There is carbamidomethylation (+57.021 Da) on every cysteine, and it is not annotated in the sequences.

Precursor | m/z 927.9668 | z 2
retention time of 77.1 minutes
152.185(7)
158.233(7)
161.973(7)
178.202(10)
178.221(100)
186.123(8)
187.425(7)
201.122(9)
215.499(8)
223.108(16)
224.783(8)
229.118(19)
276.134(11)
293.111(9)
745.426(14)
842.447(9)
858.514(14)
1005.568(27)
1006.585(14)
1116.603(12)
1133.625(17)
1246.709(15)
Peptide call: SYNDELQFLEK(gg)INK - fairly confident, 85%; alternatively another sequence or form - doubtful, 15%
Chemical formula: C82H127N21O28
Monoisotopic mass: 1853.9159 Da
Error: +1.7 ppm
Matched intensity: 25%
Protein: RNA-splicing ligase RtcB homolog (RTCB, Q9Y3I0)
Position in protein: 4-17
Organism: Homo sapiens
Ions assigned: y7 = 1005.568; y8 = 1133.625; y9 = 1246.709; y8-NH3 = 1116.603; a2 = 223.108

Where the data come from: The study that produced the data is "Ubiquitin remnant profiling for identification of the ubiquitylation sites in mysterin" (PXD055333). The biological source of the sample is Homo sapiens. Conditions of this sample: strain: HEK293T; material: cells; genotype: mysterin RING finger mutant (H4014N) overexpression; extract: K-ε-GG ubiquitin remnant peptide enrichment. Digestion was done with trypsin. MS instrument: Orbitrap Fusion Lumos | fragmentation: HCD.